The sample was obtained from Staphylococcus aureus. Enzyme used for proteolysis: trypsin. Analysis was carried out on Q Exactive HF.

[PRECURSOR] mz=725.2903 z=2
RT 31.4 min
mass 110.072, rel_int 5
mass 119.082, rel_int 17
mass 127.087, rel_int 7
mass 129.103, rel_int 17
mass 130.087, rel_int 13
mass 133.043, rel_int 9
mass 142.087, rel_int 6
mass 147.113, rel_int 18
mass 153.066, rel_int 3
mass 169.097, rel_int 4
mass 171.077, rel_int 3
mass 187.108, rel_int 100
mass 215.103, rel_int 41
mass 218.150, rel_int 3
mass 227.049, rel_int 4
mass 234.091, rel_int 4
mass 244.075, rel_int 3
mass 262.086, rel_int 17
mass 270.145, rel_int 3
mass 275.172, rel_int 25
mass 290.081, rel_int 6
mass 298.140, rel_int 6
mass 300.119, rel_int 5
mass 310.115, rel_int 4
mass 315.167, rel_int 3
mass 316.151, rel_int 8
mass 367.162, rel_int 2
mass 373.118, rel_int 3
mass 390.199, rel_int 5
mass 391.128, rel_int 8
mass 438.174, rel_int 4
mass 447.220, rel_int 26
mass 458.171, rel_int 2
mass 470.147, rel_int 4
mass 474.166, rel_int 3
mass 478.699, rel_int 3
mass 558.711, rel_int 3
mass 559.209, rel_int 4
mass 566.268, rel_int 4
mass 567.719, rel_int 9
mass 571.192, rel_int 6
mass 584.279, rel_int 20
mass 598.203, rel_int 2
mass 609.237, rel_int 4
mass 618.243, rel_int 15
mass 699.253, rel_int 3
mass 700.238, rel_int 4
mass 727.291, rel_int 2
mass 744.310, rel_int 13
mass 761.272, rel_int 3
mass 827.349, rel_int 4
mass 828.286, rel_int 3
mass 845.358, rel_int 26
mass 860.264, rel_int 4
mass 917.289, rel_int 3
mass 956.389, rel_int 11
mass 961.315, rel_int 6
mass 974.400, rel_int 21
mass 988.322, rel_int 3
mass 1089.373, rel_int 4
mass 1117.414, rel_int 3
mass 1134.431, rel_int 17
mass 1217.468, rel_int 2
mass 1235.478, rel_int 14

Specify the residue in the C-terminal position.
K (lysine).

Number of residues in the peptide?
13 amino acid residues.

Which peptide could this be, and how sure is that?
DVTC[Carbamidomethyl]ETC[Carbamidomethyl]HGDGAK [firm]

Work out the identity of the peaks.
mz,ion
147.113,y1 +K
218.150,y2 +A
275.172,y3 +G
390.199,y4 +D
447.220,y5 +G
584.279,y6 +H
744.310,y7 +C[Carbamidomethyl]
845.358,y8 +T
974.400,y9 +E
1134.431,y10 +C[Carbamidomethyl]
567.719,y10 2+
1235.478,y11 +T
618.243,y11 2+
215.103,b2 +DV
316.151,b3 +T
129.103,y1-H2O
130.087,y1-NH3
566.268,y6-H2O
827.349,y8-H2O
956.389,y9-H2O
478.699,y9-H2O 2+
1117.414,y10-NH3
558.711,y10-H2O 2+
559.209,y10-NH3 2+
1217.468,y11-H2O
609.237,y11-H2O 2+
298.140,b3-H2O
458.171,b4-H2O
187.108,a2
234.091,int TC[Carbamidomethyl]-CO
244.075,int TC[Carbamidomethyl]-H2O
262.086,int TC[Carbamidomethyl]
290.081,int C[Carbamidomethyl]E
310.115,int HGD
373.118,int TC[Carbamidomethyl]E-H2O
391.128,int TC[Carbamidomethyl]E
470.147,int C[Carbamidomethyl]HGD
110.072,imm(H)
133.043,imm(C(cam))

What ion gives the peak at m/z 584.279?
m/z: 584.279 | Ion: y6 | Description: the last 6 residues (HGDGAK), charge 1+

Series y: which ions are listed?
y1, y2, y3, y4, y5, y6, y7, y8, y9, y10 and y11.

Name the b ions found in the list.
b2 and b3.

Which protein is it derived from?
Chaperone protein DnaJ (dnaJ, P45555), residues 146 to 158.